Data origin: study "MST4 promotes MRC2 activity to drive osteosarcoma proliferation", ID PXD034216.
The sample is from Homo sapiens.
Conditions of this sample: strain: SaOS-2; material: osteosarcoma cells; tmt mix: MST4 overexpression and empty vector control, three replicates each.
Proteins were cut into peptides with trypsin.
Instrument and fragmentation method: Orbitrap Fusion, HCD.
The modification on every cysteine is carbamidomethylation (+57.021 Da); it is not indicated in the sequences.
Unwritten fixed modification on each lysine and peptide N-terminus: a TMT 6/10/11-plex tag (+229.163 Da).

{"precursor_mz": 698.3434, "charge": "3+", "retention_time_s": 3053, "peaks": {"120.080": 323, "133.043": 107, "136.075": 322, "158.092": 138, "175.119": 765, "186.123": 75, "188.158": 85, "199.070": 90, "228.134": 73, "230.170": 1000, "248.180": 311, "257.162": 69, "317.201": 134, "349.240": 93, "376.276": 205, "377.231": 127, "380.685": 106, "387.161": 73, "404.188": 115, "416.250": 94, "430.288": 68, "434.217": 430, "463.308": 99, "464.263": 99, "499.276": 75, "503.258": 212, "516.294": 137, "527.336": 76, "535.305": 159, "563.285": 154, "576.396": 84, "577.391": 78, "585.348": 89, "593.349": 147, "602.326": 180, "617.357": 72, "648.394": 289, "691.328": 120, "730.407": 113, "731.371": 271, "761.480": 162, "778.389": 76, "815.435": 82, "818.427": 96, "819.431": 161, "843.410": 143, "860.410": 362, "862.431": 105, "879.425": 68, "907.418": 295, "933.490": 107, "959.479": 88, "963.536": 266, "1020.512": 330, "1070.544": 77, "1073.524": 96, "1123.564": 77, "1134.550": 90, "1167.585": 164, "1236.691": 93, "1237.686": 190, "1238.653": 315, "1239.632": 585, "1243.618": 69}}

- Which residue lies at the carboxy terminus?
  Arginine (R).

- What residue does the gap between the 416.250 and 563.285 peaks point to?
  Measured gap 147.035 versus residue mass 147.035: a match to methionine (M) with oxidation.

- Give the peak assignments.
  {"y1 +R": 175.119, "y3 +ND": 404.188, "y4 +V": 503.258, "y5 +V": 602.326, "y6 +E": 731.371, "y7 +E": 860.410, "y8 +V": 959.479, "y9 +N": 1073.524, "b1 +W": 416.250, "b2 +M(+15.99)": 563.285, "b5 +QSE": 907.418, "b6 +L": 1020.512, "b7 +N": 1134.550, "y1-NH3": 158.092, "y3-NH3": 387.161, "b7-CH4SO": 1070.544, "a5": 879.425, "tag ion": 230.170}

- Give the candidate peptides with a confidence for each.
  WM(+15.99)QSELNVEEVVNDR (near certain)

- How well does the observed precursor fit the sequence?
  The deviation from the calculated m/z of 698.3439 is -0.7 ppm.

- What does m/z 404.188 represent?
  At m/z 404.188: y3, corresponding to the last 3 residues (NDR), charge 1+.

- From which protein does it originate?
  Protein MIX23 (MIX23, Q4VC31), residues 111 to 125.

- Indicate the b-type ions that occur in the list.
  b1, b2, b5, b6 and b7.